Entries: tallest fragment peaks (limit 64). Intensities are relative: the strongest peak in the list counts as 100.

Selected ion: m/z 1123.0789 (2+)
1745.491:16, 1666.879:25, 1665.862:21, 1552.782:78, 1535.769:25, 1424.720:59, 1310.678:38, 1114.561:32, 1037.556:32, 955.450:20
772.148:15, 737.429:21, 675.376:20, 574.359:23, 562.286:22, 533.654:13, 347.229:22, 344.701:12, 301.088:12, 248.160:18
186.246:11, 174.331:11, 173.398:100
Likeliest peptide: ITYTTIQNWSSNVYNLVTK
Probability: 99%
Formula: C102H157N25O32 | Calculated mass: 2244.1426 Da | Explained intensity: 68% | Cleavages seen: 9 of 18 | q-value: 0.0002 | Species: Ferrimicrobium acidiphilum | Measured neutral mass: 2244.143 Da | Order not shown by the fragments: I1-T5, W9-S10, S11-V13, N15-L16, T18-K19
Peak identities:
1745.491:16 none, 1666.879:25 y14 13C, 1665.862:21 y14, 1552.782:78 y13, 1535.769:25 y13-NH3, 1424.720:59 y12, 1310.678:38 y11, 1114.561:32 parent-NH3++, 1037.556:32 y9, 955.450:20 none
772.148:15 none, 737.429:21 y6, 675.376:20 b6-H2O, 574.359:23 y5, 562.286:22 b5-H2O, 533.654:13 none, 347.229:22 y3, 344.701:12 none, 301.088:12 none, 248.160:18 y2
186.246:11 none, 174.331:11 none, 173.398:100 none

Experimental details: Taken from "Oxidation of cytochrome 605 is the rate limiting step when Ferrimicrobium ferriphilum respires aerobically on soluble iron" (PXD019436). The biological material was derived from Ferrimicrobium acidiphilum DSM 19497. Sample conditions: run type: fraction series; strain: DSM 19497; material: cells; fraction: basic reverse phase fraction 07. The digest was prepared with trypsin. Fragment spectra were generated by HCD and measured on Orbitrap Fusion.